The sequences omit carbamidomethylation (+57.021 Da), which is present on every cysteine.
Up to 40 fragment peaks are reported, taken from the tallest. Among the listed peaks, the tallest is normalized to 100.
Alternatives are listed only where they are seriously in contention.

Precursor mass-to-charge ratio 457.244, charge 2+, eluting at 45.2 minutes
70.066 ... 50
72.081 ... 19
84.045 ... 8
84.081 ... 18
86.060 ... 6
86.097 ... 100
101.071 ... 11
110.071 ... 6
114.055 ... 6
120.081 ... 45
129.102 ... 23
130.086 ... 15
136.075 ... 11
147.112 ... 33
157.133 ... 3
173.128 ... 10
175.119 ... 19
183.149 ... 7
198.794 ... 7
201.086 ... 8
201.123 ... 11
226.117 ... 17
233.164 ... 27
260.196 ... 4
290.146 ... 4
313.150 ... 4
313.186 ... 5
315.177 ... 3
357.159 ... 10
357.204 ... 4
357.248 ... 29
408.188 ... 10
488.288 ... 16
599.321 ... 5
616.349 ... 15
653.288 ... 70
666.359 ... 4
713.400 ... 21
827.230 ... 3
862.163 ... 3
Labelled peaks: y1 +K = 147.11 | y2 +I = 260.20 | y3 +P = 357.25 | y4 +M = 488.29 | y5 +Q = 616.35 | y6 +P = 713.40 | y6(2+) = 357.20 | b1 +(ac)-A = 114.06 | b2 +S = 201.09 | y1-H2O = 129.10 | y1-NH3 = 130.09 | y5-NH3 = 599.32 | b4-H2O = 408.19 | a1 = 86.06 | int PQ = 226.12 | int SPQ = 313.15 | int PQM = 357.16 | immonium P = 70.07 | immonium Q-NH3 = 84.05 | immonium K-NH3 = 84.08 | immonium L/I = 86.10 | immonium Q = 101.07
Possible peptides:
* (ac)-ASPQMPIK: 0.99
PTMs: acetylation on the N-terminus
Formula: C40H68N10O12S
Monoisotopic mass: 912.4739 Da
Explained intensity: 61%
Cleavages seen: 7 of 7
Species: Schistosoma mansoni
Stretches of unproven order: none

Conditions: Taxonomy: Schistosoma mansoni. Sample conditions: material: esophageal fragment of adult worm; time: adult, 45 days after mouse infection. The digest was prepared with trypsin. Instrument = Q Exactive HF.